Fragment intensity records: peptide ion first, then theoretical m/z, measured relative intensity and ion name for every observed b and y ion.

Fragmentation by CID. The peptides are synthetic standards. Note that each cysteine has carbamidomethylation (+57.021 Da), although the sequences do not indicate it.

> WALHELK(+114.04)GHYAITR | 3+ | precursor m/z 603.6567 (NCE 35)
175.119; 20 (y1) / 195.129; 10 (y3²⁺) / 230.648; 80 (y4²⁺) / 254.637; 20 (b4²⁺) / 258.124; 140 (b2) / 276.167; 60 (y2) / 312.179; 30 (y5²⁺) / 371.208; 80 (b3) / 380.709; 80 (y6²⁺) / 389.251; 100 (y3)
409.219; 60 (y7²⁺) / 460.288; 230 (y4) / 496.769; 70 (b7²⁺) / 508.267; 100 (b4) / 525.280; 100 (b8²⁺) / 530.288; 230 (y8²⁺) / 586.830; 529 (y9²⁺) / 593.809; 170 (b9²⁺) / 623.351; 370 (y5) / 637.309; 170 (b5)
651.352; 370 (y10²⁺) / 675.341; 120 (b10²⁺) / 710.860; 170 (b11²⁺) / 719.881; 999 (y11²⁺) / 750.393; 90 (b6) / 760.410; 120 (y6) / 767.402; 140 (b12²⁺) / 776.423; 410 (y12²⁺) / 811.942; 300 (y13²⁺) / 817.432; 220 (y7)
817.926; 100 (b13²⁺) / 992.531; 60 (b7) / 1049.553; 20 (b8) / 1059.569; 30 (y8) / 1172.653; 20 (y9)

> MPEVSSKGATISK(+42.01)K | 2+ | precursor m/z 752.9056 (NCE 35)
229.101; 40 (b2) / 317.218; 100 (y2) / 358.143; 300 (b3) / 404.250; 250 (y3) / 457.212; 170 (b4) / 481.287; 10 (y9²⁺) / 517.334; 110 (y4) / 524.803; 90 (y10²⁺) / 544.244; 90 (b5) / 551.284; 20 (b11²⁺)
574.338; 230 (y11²⁺) / 594.800; 40 (b12²⁺) / 618.382; 160 (y5) / 631.276; 70 (b6) / 638.859; 340 (y12²⁺) / 679.853; 110 (b13²⁺) / 687.385; 999 (y13²⁺) / 689.419; 210 (y6) / 746.441; 659 (y7) / 759.371; 50 (b7)
816.392; 50 (b8) / 874.536; 190 (y8) / 887.429; 130 (b9) / 961.568; 280 (y9) / 988.477; 80 (b10) / 1048.600; 669 (y10) / 1101.561; 270 (b11) / 1147.668; 200 (y11) / 1188.593; 100 (b12) / 1276.711; 100 (y12)
1358.698; 80 (b13) / 1373.763; 30 (y13)

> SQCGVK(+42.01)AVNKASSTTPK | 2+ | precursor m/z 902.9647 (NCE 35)
345.213; 120 (y3) / 376.129; 20 (b3) / 410.232; 40 (y8²⁺) / 446.261; 40 (y4) / 493.740; 10 (b9²⁺) / 532.218; 100 (b5) / 533.293; 80 (y5) / 557.787; 70 (b10²⁺) / 593.306; 20 (b11²⁺) / 620.325; 200 (y6)
636.822; 80 (b12²⁺) / 680.338; 10 (b13²⁺) / 686.893; 80 (y13²⁺) / 691.362; 280 (y7) / 702.324; 170 (b6) / 715.404; 290 (y14²⁺) / 773.361; 170 (b7) / 781.386; 10 (b15²⁺) / 795.419; 999 (y15²⁺) / 819.457; 180 (y8)
829.912; 20 (b16²⁺) / 859.449; 220 (y16²⁺) / 872.429; 410 (b8) / 933.500; 519 (y9) / 986.472; 50 (b9) / 1032.568; 440 (y10) / 1103.605; 739 (y11) / 1114.567; 50 (b10) / 1185.604; 170 (b11) / 1272.636; 130 (b12)
1273.711; 789 (y12) / 1359.669; 60 (b13) / 1372.779; 50 (y13) / 1429.801; 130 (y14) / 1460.716; 60 (b14) / 1561.764; 360 (b15) / 1589.832; 80 (y15)

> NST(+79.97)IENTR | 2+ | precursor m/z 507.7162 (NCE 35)
175.119; 140 (y1) / 202.082; 100 (b2) / 276.167; 60 (y2) / 316.672; 30 (y5²⁺) / 383.096; 160 (b3) / 390.210; 220 (y3) / 407.179; 110 (y6²⁺) / 450.695; 999 (y7²⁺) / 496.180; 310 (b4) / 519.252; 949 (y4)
625.223; 120 (b5) / 632.336; 280 (y5) / 739.266; 30 (b6) / 813.350; 280 (y6) / 840.313; 90 (b7) / 900.382; 30 (y7)

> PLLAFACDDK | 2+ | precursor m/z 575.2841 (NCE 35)
211.144; 320 (b2) / 262.140; 150 (y2) / 324.228; 250 (b3) / 377.167; 60 (y3) / 378.155; 20 (y6²⁺) / 395.265; 230 (b4) / 413.674; 30 (y7²⁺) / 470.216; 80 (y8²⁺) / 526.758; 70 (y9²⁺) / 537.197; 160 (y4)
542.334; 280 (b5) / 608.234; 280 (y5) / 613.371; 110 (b6) / 755.303; 669 (y6) / 773.401; 50 (b7) / 826.340; 729 (y7) / 888.428; 280 (b8) / 939.424; 999 (y8) / 1003.455; 100 (b9) / 1052.508; 110 (y9)

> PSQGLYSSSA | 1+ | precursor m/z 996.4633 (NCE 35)
313.151; 180 (b3) / 351.151; 140 (y4) / 370.172; 150 (b4) / 483.256; 769 (b5) / 514.214; 350 (y5) / 627.298; 140 (y6) / 646.320; 999 (b6) / 684.320; 120 (y7) / 733.352; 509 (b7) / 812.378; 350 (y8)
820.384; 460 (b8) / 899.411; 80 (y9) / 907.416; 500 (b9)

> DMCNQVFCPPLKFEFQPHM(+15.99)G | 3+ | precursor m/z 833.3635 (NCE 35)
407.105; 40 (b3) / 457.186; 60 (y4) / 504.716; 10 (y8²⁺) / 521.148; 20 (b4) / 568.763; 60 (y9²⁺) / 585.245; 10 (y5) / 649.207; 110 (b5) / 673.832; 30 (y11²⁺) / 722.358; 549 (y12²⁺) / 732.313; 90 (y6)
745.833; 90 (b12²⁺) / 748.275; 160 (b6) / 802.373; 410 (y13²⁺) / 819.367; 10 (b13²⁺) / 861.356; 40 (y7) / 875.908; 999 (y14²⁺) / 883.889; 40 (b14²⁺) / 895.344; 60 (b7) / 925.442; 579 (y15²⁺) / 957.423; 30 (b15²⁺)
989.471; 160 (y16²⁺) / 1008.424; 130 (y8) / 1021.452; 60 (b16²⁺) / 1046.493; 290 (y17²⁺) / 1055.374; 90 (b8) / 1126.508; 130 (y18²⁺) / 1138.508; 10 (b18²⁺) / 1362.564; 40 (b11)

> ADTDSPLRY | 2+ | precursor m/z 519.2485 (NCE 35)
182.081; 220 (y1) / 187.071; 120 (b2) / 288.119; 130 (b3) / 338.182; 240 (y2) / 403.146; 250 (b4) / 426.217; 390 (y7²⁺) / 428.712; 390 (b8²⁺) / 451.266; 50 (y3) / 483.730; 30 (y8²⁺) / 490.178; 460 (b5)
548.319; 999 (y4) / 587.231; 10 (b6) / 635.351; 659 (y5) / 700.315; 110 (b7) / 750.378; 320 (y6) / 851.426; 360 (y7) / 856.416; 509 (b8) / 966.453; 10 (y8)

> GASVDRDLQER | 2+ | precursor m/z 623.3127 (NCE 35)
175.119; 10 (y1) / 216.098; 20 (b3) / 304.162; 30 (y2) / 408.720; 999 (y6²⁺) / 432.220; 60 (y3) / 466.233; 20 (y7²⁺) / 515.767; 40 (y8²⁺) / 536.257; 10 (b10²⁺) / 545.304; 789 (y4) / 559.283; 80 (y9²⁺)
586.294; 70 (b6) / 594.802; 20 (y10²⁺) / 660.331; 150 (y5) / 701.321; 759 (b7) / 814.405; 100 (b8) / 816.432; 10 (y6) / 942.464; 130 (b9) / 1071.506; 340 (b10)

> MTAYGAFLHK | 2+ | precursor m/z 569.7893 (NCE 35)
233.095; 220 (b2) / 284.172; 90 (y2) / 304.133; 150 (b3) / 336.695; 60 (y6²⁺) / 397.256; 80 (y3) / 418.227; 50 (y7²⁺) / 453.745; 639 (y8²⁺) / 467.196; 110 (b4) / 496.737; 20 (b9²⁺) / 504.269; 370 (y9²⁺)
524.217; 50 (b5) / 544.324; 250 (y4) / 595.254; 40 (b6) / 615.361; 160 (y5) / 672.383; 999 (y6) / 742.323; 30 (b7) / 835.446; 759 (y7) / 855.407; 50 (b8) / 906.483; 979 (y8) / 992.466; 250 (b9)
1007.531; 230 (y9)

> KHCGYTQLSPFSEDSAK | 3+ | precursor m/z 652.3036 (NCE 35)
266.161; 10 (b2) / 305.182; 20 (y3) / 374.166; 10 (b6²⁺) / 420.209; 50 (y4) / 426.192; 10 (b3) / 438.195; 110 (b7²⁺) / 440.706; 350 (y8²⁺) / 483.213; 10 (b4) / 484.222; 170 (y9²⁺) / 494.737; 400 (b8²⁺)
538.253; 999 (b9²⁺) / 540.764; 10 (y10²⁺) / 549.251; 20 (y5) / 586.779; 50 (b10²⁺) / 604.793; 60 (y11²⁺) / 636.284; 110 (y6) / 646.277; 30 (b5) / 703.830; 30 (b12²⁺) / 747.324; 20 (b6) / 765.360; 10 (y14²⁺)
768.351; 20 (b13²⁺) / 783.352; 80 (y7) / 825.865; 30 (b14²⁺) / 845.375; 40 (y15²⁺) / 875.383; 50 (b7) / 880.405; 849 (y8) / 904.899; 50 (b16²⁺) / 913.904; 10 (y16²⁺) / 967.437; 270 (y9) / 988.467; 80 (b8)
1075.499; 150 (b9) / 1080.521; 60 (y10)

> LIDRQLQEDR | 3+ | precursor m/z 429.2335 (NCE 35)
227.175; 70 (b2) / 370.227; 20 (b6²⁺) / 419.188; 50 (y3) / 472.749; 20 (y7²⁺) / 530.263; 999 (y8²⁺) / 547.247; 50 (y4) / 586.805; 130 (y9²⁺) / 626.362; 20 (b5)